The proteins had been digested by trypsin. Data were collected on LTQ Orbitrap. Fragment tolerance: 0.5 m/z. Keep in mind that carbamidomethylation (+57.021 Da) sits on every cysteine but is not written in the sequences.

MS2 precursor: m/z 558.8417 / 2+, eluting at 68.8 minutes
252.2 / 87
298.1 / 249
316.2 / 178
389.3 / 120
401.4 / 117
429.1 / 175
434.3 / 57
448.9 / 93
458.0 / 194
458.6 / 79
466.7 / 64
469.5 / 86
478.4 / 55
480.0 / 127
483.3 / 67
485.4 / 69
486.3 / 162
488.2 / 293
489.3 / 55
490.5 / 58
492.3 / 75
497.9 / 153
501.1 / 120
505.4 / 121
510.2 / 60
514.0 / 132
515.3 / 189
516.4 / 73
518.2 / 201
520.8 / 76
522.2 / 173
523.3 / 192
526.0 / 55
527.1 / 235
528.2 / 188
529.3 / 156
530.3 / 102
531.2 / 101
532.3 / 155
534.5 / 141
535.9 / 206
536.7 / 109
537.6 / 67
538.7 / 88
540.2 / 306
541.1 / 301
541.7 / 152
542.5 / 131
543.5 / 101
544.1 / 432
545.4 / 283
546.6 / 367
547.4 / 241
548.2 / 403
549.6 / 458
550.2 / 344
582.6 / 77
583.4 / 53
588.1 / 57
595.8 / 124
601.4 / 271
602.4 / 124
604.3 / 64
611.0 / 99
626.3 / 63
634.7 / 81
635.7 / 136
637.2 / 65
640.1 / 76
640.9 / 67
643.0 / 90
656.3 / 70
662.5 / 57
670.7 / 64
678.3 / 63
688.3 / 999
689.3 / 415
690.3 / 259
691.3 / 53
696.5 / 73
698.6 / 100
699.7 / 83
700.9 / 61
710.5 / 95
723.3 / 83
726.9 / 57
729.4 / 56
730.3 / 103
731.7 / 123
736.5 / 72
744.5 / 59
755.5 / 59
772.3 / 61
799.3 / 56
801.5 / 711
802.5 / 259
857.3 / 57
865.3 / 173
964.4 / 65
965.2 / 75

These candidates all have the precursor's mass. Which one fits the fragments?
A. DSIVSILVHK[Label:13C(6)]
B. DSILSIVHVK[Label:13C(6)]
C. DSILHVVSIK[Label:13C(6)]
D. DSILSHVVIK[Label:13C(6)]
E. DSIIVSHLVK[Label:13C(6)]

Answer: B

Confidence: 99%
Peak labels:
- 688.3: y6
- 801.5: y7
- 549.6: precursor-H2O 2+
- 689.3: y6 isotope
- 488.2: y4
- 601.4: y5
- 802.5: y7 isotope
- 298.1: b3-H2O
- 458.0: y8 2+
- 316.2: b3
- 429.1: b4
- 865.3: b8
- 602.4: y5 isotope
- 389.3: y3
- 252.2: y2
- 964.4: b9
- 489.3: y4 isotope